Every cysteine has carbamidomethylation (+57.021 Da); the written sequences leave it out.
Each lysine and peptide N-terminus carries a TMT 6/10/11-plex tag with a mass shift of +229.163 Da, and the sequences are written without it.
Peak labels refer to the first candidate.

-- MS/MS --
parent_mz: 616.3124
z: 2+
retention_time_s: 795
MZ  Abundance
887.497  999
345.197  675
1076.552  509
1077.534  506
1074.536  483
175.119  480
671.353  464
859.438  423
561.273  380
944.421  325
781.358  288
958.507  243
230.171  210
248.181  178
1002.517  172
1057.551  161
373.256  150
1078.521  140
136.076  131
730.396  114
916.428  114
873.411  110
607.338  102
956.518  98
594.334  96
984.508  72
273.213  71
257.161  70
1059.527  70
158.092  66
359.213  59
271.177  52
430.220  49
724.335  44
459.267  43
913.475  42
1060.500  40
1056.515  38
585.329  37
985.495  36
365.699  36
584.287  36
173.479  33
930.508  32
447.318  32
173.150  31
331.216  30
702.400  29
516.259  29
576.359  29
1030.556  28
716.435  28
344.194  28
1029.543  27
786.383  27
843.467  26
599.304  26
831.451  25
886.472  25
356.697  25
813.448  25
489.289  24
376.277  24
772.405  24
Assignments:
136.076,Y immonium
158.092,y1-NH3
175.119,y1
230.171,intact tag
271.177,y2-NH3
331.216,a1
359.213,b1
561.273,b3
671.353,y5
724.335,b4
781.358,b5
786.383,y6
873.411,y7
916.428,a6
944.421,b6
Best match: ESDYGYIR (prob. 99%)
Mods: only the fixed ones
Molecular formula: C52[13C]4H83N12[15N]O18
Bond coverage: 7 of 7
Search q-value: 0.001
Protein match: H(+)-transporting two-sector ATPase (CHLRE_10g461050v5, A8I164)
Protein positions: 9-16
Species: Chlamydomonas reinhardtii
Measured neutral mass: 1230.610 Da

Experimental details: The material is from Chlamydomonas reinhardtii. Experimental condition: material: extracellular vesicles from culture medium. Proteins were cut into peptides with trypsin. Spectra from Orbitrap Fusion, fragmentation method HCD.